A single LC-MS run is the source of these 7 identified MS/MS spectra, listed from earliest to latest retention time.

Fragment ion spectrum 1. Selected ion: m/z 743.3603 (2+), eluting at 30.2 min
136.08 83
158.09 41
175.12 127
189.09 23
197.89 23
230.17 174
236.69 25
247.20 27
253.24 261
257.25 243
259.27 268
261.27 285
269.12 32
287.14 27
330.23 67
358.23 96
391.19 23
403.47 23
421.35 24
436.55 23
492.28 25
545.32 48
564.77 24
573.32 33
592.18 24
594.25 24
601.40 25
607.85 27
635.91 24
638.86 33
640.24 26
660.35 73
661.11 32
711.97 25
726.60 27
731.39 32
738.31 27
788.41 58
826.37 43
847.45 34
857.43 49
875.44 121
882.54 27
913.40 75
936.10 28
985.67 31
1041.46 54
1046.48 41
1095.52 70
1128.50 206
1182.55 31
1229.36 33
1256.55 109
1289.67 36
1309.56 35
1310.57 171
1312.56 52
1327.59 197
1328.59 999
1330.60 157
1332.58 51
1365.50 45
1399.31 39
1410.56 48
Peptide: [TMT6plex]-QSQSAGSYGSER 99%
Source protein: Uncharacterized protein (MGAL_10B006584, A0A8B6BZ76)
Position in protein: 732-743
Measured neutral mass: 1484.706 Da
Ions assigned: Y immonium 136.08; y1-NH3 158.09; y1 175.12; whole tag 230.17; y2-NH3 287.14; a1 330.23; b1 358.23; y3 391.19; a3 545.32; b3 573.32; y5-NH3 594.25; b4 660.35; b5 731.39; y7-NH3 738.31; b6 788.41; y8 826.37; a7 847.45; b7-H2O 857.43; b7 875.44; y9 913.40; y10 1041.46; b9 1095.52; y11 1128.50; b10 1182.55

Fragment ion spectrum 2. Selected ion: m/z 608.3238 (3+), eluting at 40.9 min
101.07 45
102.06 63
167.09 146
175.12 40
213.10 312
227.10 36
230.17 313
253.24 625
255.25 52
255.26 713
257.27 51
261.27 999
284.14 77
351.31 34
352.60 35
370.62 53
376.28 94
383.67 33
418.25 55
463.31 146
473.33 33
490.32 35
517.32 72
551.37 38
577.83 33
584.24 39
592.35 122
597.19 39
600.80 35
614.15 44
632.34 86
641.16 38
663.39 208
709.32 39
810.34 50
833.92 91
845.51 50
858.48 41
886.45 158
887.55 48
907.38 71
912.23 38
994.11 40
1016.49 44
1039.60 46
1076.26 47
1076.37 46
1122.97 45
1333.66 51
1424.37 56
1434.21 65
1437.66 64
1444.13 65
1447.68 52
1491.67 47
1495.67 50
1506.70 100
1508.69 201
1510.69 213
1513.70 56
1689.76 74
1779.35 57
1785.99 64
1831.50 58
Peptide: [TMT6plex]-STVDRDEQAESK[TMT6plex] 90%
Measured neutral mass: 1821.950 Da
Ions assigned: Q immonium 101.07; E immonium 102.06; whole tag 230.17; y1 376.28; b2 418.25; y2 463.31; b3 517.32; y3 592.35; b4 632.34; y4 663.39; b6-NH3 886.45; b11 1447.68

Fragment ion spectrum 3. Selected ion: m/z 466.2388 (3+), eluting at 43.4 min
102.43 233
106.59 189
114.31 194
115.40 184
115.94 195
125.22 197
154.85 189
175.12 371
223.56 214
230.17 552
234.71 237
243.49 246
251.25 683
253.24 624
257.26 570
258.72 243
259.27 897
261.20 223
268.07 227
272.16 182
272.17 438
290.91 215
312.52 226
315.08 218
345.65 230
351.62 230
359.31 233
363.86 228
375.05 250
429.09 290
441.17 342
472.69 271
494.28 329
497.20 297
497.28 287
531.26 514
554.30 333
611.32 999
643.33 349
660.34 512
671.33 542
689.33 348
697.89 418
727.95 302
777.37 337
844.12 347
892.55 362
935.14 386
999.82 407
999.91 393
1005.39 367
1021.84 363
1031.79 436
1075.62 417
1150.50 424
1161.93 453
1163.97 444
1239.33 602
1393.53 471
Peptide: [TMT6plex]-DGETGPGGPAGPR 99%
Source protein: Collagen, type I, alpha (MGAL_10B045976, A0A8B6F890)
Position in protein: 6-18
Measured neutral mass: 1395.695 Da
Ions assigned: y1 175.12; whole tag 230.17; y2 272.17; y5 497.28; b3 531.26; y6 554.30; y7 611.32; b5-H2O 671.33; b5 689.33

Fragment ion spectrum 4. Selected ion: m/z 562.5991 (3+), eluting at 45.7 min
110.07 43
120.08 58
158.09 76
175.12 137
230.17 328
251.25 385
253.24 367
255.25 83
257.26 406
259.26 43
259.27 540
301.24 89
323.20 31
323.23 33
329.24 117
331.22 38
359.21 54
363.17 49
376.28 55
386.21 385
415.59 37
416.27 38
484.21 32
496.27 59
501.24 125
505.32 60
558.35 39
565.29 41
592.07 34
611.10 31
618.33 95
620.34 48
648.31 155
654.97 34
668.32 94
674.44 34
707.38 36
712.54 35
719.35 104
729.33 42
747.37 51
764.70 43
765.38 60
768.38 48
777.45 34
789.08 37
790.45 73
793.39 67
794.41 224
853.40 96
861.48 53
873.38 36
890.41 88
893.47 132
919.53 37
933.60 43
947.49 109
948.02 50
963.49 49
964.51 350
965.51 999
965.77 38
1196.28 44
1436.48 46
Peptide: [TMT6plex]-EHGDGAGNAFDGPGR 99%
Source protein: Matrix metalloproteinase-14 (Membrane-inserted) (MGAL_10B064187, A0A8B6GWE8)
Position in protein: 164-178
Measured neutral mass: 1684.775 Da
Ions assigned: H immonium 110.07; F immonium 120.08; y1-NH3 158.09; y1 175.12; whole tag 230.17; a1 331.22; b1 359.21; b5²⁺ 363.17; y4 386.21; y5-NH3 484.21; b2 496.27; y5 501.24; y6 648.31; b4 668.32; y7 719.35; b7 853.40; y9-NH3 873.38; y9 890.41

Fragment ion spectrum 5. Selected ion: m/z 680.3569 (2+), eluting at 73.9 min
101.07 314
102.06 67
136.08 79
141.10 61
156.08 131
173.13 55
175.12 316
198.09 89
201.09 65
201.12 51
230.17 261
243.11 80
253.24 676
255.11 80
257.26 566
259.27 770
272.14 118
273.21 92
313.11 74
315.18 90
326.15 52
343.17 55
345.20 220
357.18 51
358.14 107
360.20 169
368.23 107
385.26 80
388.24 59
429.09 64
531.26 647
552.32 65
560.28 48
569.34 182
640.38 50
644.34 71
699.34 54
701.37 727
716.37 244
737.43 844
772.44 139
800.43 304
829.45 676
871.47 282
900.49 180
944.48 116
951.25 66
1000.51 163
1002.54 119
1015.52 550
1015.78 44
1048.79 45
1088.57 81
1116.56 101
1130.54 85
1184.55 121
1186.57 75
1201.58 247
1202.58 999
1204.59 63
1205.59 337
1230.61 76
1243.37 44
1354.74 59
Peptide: [TMT6plex]-DADIGVAEANR 99%
Measured neutral mass: 1358.699 Da
Ions assigned: E immonium 102.06; y1 175.12; whole tag 230.17; y2-NH3 272.14; y3-NH3 343.17; b1 345.20; ADIG internal 357.18; y3 360.20; a2 388.24; b3 531.26; y5 560.28; b4 644.34; y7-NH3 699.34; b5 701.37; y7 716.37; a6 772.44; b6 800.43; y8 829.45; b7 871.47; y9 944.48; b8 1000.51; y10 1015.52

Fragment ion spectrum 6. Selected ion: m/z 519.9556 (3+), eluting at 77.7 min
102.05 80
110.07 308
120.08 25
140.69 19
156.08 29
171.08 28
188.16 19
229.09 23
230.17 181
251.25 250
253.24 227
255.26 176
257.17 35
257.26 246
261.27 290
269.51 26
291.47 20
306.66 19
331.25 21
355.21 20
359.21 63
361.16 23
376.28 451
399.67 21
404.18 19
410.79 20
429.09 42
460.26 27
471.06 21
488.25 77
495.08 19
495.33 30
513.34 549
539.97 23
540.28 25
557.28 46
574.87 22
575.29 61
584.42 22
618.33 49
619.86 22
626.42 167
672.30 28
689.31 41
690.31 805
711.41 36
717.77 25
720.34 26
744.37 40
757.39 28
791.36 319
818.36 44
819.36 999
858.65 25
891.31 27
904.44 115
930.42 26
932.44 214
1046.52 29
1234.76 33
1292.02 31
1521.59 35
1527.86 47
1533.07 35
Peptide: [TMT6plex]-EESDEIIHK[TMT6plex] 99%
Source protein: phosphoenolpyruvate carboxykinase (GTP) (MGAL_10B018446, A0A8B6CG53)
Position in protein: 72-80
Measured neutral mass: 1556.845 Da
Ions assigned: E immonium 102.05; H immonium 110.07; whole tag 230.17; y2²⁺ 257.17; b1 359.21; y1 376.28; a2 460.26; b2 488.25; y2-H2O 495.33; y2 513.34; b3-H2O 557.28; b3 575.29; y3 626.42; b4-H2O 672.30; b4 690.31; a5 791.36; b5 819.36; a6 904.44; b6 932.44

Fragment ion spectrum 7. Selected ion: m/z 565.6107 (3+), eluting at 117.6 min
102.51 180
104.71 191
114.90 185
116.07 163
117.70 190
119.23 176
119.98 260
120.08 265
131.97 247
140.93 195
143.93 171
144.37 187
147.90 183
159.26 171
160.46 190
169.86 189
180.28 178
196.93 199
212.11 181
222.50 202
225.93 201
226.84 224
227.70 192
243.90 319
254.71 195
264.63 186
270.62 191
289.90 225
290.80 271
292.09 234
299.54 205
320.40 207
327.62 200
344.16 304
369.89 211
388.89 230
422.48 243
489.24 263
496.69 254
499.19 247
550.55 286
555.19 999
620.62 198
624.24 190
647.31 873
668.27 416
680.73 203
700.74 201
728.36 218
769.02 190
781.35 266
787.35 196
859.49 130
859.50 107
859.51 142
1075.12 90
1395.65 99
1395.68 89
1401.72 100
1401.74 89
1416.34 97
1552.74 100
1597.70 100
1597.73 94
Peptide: [Acetyl]-MDHEILAPVSAQGER 90%
Source protein: Atlastin (MGAL_10B030732, A0A8B6CTY3)
Position in protein: 1-15
Measured neutral mass: 1693.810 Da
Ions assigned: y3-NH3 344.16; y4 489.24; b4 555.19; y6 647.31; b5 668.27; y7-H2O 728.36; b6 781.35

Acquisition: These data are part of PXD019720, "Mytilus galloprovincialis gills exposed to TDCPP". Organism of origin: Mytilus galloprovincialis. Cleaved with trypsin. The data come from LTQ Orbitrap Elite.